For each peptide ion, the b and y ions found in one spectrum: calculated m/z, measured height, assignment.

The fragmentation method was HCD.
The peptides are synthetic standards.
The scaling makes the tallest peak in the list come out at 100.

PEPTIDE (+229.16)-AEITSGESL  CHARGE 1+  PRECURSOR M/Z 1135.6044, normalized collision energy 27
219.134 1 y2
301.207 23 b1
430.250 78 b2
492.230 2 y5
543.334 100 b3
593.278 4 y6
644.382 75 b4
706.362 3 y7
731.414 49 b5
788.435 29 b6
835.404 2 y8
917.478 99 b7
1004.510 49 b8

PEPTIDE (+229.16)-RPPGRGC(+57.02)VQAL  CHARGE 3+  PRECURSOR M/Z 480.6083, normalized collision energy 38
132.102 100 y1
193.639 21 b1^2
203.139 54 y2
386.271 33 b1
397.253 8 b5^2
425.764 26 b6^2
505.779 15 b7^2
527.777 5 y10^2
555.314 90 b8^2
619.343 97 b9^2
654.861 21 b10^2
1054.546 8 y10

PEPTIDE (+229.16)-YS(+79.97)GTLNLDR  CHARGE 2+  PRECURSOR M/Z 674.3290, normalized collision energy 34
175.119 100 y1
290.146 5 y2
393.234 23 b1
403.230 5 y3
517.273 6 y4
560.232 3 b2
630.357 7 y5
718.301 4 b4
731.405 3 y6
788.426 22 y7
945.428 5 b6
1173.539 5 b8

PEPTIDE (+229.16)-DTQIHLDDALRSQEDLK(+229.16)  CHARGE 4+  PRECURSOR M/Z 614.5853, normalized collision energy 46
345.197 20 b1
376.276 21 y1
412.727 8 b5^2
446.245 29 b2
489.360 24 y2
526.782 3 b7^2
574.303 100 b3
584.296 10 b8^2
604.387 8 y3
619.814 3 b9^2
644.875 13 y9^2
687.387 33 b4
702.388 7 y10^2
733.429 6 y4
759.902 3 y11^2
816.444 6 y12^2
824.446 2 b5
861.488 2 y5
948.520 6 y6

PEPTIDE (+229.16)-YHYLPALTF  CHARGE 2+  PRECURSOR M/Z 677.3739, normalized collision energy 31
166.086 7 y1
267.134 18 y2
380.218 1 y3
393.234 7 b1
403.724 42 b4^2
452.250 16 b5^2
487.768 36 b6^2
530.292 38 b2
544.311 3 b7^2
548.308 10 y5
594.834 2 b8^2
693.356 58 b3
806.440 100 b4
903.493 2 b5
974.530 18 b6
1087.614 7 b7